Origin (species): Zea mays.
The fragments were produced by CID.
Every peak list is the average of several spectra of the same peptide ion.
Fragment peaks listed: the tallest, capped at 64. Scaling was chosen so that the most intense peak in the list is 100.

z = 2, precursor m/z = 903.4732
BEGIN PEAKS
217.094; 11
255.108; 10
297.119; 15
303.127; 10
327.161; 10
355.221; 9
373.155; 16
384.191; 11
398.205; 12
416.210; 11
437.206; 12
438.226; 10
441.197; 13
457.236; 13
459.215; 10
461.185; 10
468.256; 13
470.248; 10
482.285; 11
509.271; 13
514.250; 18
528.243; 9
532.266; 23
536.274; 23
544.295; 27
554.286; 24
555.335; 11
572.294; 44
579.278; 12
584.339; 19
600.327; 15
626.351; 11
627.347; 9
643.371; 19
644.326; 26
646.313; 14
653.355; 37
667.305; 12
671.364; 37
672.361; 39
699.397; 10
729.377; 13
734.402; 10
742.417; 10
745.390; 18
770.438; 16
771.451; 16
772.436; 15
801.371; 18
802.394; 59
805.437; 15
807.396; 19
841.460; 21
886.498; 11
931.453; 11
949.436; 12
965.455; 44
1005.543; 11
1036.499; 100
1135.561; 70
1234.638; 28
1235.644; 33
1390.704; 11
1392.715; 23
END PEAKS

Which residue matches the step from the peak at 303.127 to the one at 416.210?
The distance between the peaks is 113.083, which fits the residue mass of leucine or isoleucine (L/I), 113.084.

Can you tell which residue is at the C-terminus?
Lysine, K.

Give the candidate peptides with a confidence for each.
AGSSIGVVVAYGVNDAAQK
Probability correct: 0.99
Alternative assignments: -

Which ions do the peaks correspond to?
303.13: b(4)
398.21: b(5)-H2O
416.21: b(5)
514.25: y(5)-H2O
532.27: y(5)
544.30: a(7)
554.29: b(7)-H2O
572.29: b(7)
643.37: a(8)
646.31: y(6)
653.36: b(8)-H2O
671.36: b(8)
745.39: y(7)
770.44: b(9)
771.45: b(9) isotope
802.39: y(8)
841.46: b(10)
965.46: y(9)
1036.50: y(10)
1135.56: y(11)
1234.64: y(12)
1235.64: y(12) isotope
1390.70: y(14)